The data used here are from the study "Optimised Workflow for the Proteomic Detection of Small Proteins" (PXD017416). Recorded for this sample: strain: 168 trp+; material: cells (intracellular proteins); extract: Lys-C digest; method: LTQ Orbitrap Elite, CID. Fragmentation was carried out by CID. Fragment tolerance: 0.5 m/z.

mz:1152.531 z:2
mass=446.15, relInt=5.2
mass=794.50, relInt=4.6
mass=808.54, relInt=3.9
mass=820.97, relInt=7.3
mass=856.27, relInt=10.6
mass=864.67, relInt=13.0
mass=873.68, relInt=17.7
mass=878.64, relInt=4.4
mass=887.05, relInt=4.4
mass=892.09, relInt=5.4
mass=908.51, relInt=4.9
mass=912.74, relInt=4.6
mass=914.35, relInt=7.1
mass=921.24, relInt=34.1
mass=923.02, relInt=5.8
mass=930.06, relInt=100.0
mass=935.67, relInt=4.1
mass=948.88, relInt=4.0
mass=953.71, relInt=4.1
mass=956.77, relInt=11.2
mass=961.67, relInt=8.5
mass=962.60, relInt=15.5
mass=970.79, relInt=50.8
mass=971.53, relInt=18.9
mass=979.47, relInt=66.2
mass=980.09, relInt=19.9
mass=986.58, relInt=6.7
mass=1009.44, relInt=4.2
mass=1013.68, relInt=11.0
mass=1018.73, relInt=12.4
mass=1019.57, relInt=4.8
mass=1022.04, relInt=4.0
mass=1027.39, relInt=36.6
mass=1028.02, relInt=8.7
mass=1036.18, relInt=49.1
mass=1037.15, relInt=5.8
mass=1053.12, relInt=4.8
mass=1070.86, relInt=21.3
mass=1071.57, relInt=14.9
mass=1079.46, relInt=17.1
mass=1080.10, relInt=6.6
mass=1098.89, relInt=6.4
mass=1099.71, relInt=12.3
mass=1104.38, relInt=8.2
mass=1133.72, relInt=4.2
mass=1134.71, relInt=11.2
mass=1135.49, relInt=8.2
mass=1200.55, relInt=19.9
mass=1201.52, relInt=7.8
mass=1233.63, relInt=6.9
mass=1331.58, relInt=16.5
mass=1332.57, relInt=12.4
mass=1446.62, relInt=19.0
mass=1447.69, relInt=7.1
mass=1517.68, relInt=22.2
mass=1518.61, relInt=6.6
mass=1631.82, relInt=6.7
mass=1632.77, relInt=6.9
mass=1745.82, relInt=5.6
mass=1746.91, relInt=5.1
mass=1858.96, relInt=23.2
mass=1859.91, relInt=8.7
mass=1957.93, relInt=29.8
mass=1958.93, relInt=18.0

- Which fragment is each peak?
  1104.38 y10 | 1233.63 y11 | 794.50 b8 | 908.51 b9 | 1071.57 b10 | 1200.55 b11 | 1331.58 b12 | 1446.62 b13 | 1517.68 b14 | 1631.82 b15 | 1745.82 b16 | 873.68 b16 2+ | 1858.96 b17 | 930.06 b17 2+ | 1957.93 b18 | 979.47 b18 2+ | 1036.18 b19 2+ | 1079.46 b20 2+ | 1201.52 b11 iso1 | 1332.57 b12 iso1 | 1447.69 b13 iso1 | 1518.61 b14 iso1 | 1632.77 b15 iso1 | 1746.91 b16 iso1 | 1859.91 b17 iso1 | 1958.93 b18 iso1

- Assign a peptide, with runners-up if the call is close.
  SAIANAEHNYEMDANNLVISQ (high, 99%)